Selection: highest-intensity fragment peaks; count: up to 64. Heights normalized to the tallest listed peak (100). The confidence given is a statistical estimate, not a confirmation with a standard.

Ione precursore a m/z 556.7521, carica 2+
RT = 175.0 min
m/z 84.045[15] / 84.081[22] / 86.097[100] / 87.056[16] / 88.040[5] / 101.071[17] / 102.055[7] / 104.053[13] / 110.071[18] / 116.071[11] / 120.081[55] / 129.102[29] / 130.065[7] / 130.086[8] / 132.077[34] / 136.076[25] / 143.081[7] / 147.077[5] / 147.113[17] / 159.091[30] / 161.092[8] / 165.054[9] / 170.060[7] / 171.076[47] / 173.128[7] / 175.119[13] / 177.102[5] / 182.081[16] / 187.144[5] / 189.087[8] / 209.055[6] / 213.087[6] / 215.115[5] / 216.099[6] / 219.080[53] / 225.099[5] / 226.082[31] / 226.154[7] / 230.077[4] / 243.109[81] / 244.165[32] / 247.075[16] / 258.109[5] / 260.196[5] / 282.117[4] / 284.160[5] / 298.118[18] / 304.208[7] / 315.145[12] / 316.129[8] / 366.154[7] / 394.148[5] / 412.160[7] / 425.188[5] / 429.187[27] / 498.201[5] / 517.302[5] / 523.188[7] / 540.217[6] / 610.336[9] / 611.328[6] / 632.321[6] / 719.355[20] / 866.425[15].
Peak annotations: 147.113 = y1, 260.196 = y2, 517.302 = y4, 632.321 = y5, 719.355 = y6, 866.425 = y7, 247.075 = b2, 394.148 = b3, 129.102 = y1-H2O, 130.086 = y1-NH3, 88.040 = a1, 219.080 = a2, 84.045 = Imm-E-H2O, 84.081 = Imm-K-NH3, 86.097 = Imm-L/I, 101.071 = Imm-Q, 102.055 = Imm-E, 104.053 = Imm-M, 120.081 = Imm-F
Possible peptides: {"DMFSDEQLK": "99%"}
Modified residues: none
Molecular formula: C47H73N11O18S
Precursor mass error: +3.7 ppm
Neutral mass: 1111.490 Da
Stretches of unproven order: D1-M2, E6-Q7

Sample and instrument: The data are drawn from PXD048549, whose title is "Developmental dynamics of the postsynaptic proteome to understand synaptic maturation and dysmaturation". Species in the dataset: Callithrix jacchus and Mus musculus. Sample conditions: health: normal; time: adult; extract: postsynaptic density fraction. Digestion: trypsin. Data were collected with HCD fragmentation on Q Exactive HF-X.